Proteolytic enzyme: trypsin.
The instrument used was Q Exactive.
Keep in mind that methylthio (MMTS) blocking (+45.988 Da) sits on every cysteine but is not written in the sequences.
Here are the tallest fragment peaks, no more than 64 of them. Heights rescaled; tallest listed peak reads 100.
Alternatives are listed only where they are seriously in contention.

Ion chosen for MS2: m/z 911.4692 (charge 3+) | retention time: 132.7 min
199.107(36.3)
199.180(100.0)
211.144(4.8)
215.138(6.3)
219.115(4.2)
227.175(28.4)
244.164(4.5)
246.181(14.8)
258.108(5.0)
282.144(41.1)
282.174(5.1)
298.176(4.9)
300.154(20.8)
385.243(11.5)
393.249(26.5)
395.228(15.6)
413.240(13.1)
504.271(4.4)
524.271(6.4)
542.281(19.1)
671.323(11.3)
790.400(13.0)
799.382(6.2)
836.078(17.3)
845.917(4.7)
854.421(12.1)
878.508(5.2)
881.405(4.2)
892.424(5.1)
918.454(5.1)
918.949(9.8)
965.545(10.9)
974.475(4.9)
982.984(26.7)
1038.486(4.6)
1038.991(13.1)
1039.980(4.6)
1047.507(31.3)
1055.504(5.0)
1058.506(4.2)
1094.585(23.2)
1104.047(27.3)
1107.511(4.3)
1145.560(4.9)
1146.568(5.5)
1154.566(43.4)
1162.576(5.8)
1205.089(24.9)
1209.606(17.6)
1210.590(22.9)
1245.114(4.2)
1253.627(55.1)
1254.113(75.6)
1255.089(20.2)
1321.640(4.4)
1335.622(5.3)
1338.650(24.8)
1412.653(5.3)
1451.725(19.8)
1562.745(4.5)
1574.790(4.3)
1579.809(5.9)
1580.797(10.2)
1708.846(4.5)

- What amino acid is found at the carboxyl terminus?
  Lysine [K].

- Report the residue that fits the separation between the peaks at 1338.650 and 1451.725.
  Gap: 113.075 | Match: leucine or isoleucine (L/I) | Residue mass: 113.084

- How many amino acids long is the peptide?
  Its length is 23 residues.

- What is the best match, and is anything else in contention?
  IIPTTLEEQQQLEDESSRLEFVK (99%)

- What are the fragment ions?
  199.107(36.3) int PT
199.180(100.0) a2
211.144(4.8) int IP
215.138(6.3) int TL
219.115(4.2) ?
227.175(28.4) b2
244.164(4.5) ?
246.181(14.8) y2
258.108(5.0) int EQ
282.144(41.1) int PTT-H2O
282.174(5.1) ?
298.176(4.9) ?
300.154(20.8) int PTT
385.243(11.5) ?
393.249(26.5) y3
395.228(15.6) ?
413.240(13.1) int IPTT
504.271(4.4) ?
524.271(6.4) ?
542.281(19.1) int PTTLE
671.323(11.3) int PTTLEE
790.400(13.0) y13++
799.382(6.2) ?
836.078(17.3) y21+++
845.917(4.7) y14-NH3++
854.421(12.1) y14++
878.508(5.2) y7
881.405(4.2) ?
892.424(5.1) ?
918.454(5.1) y15++
918.949(9.8) y15++ isotope
965.545(10.9) y8
974.475(4.9) y16-NH3++
982.984(26.7) y16++
1038.486(4.6) y17-H2O++
1038.991(13.1) y17-NH3++
1039.980(4.6) ?
1047.507(31.3) y17++
1055.504(5.0) ?
1058.506(4.2) ?
1094.585(23.2) y9
1104.047(27.3) y18++
1107.511(4.3) ?
1145.560(4.9) y19-H2O++
1146.568(5.5) ?
1154.566(43.4) y19++
1162.576(5.8) ?
1205.089(24.9) y20++
1209.606(17.6) y10
1210.590(22.9) ?
1245.114(4.2) y21-NH3++
1253.627(55.1) y21++
1254.113(75.6) ?
1255.089(20.2) ?
1321.640(4.4) y11-NH3
1335.622(5.3) ?
1338.650(24.8) y11
1412.653(5.3) ?
1451.725(19.8) y12
1562.745(4.5) y13-NH3
1574.790(4.3) ?
1579.809(5.9) y13
1580.797(10.2) ?
1708.846(4.5) ?